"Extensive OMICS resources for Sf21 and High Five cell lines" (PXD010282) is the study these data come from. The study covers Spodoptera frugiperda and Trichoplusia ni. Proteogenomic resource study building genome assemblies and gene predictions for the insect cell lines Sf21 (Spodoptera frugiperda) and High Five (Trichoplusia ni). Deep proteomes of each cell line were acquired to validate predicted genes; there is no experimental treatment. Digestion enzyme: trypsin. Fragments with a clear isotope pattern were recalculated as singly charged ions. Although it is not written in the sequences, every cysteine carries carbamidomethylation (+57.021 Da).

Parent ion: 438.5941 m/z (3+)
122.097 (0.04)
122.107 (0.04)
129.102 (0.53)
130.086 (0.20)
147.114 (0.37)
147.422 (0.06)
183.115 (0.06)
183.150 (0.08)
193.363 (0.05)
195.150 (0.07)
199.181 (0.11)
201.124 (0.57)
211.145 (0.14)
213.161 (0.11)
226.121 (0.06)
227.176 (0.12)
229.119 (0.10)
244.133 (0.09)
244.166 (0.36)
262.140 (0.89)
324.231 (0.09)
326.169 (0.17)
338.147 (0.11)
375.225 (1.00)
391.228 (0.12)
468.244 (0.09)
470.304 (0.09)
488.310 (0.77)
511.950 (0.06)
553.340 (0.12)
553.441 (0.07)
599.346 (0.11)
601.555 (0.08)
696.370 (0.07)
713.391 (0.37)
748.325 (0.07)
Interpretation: DLKLENLLLDK
Est. probability: 99%
Not ruled out: nothing close
Modified residues: none; Share of listed intensity explained: 73%; Backbone bonds with an ion: 8 of 10; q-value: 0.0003
Annotated peaks: y1-18 129.102, y1-17 130.086, y1 147.114, int LL-28 199.181, a2 201.124, int LL 227.176, b2 229.119, y2-18 244.133, y2 262.140, y3 375.225, b4 470.304, y4 488.310, b5 599.346, b6-17 696.370, b6 713.391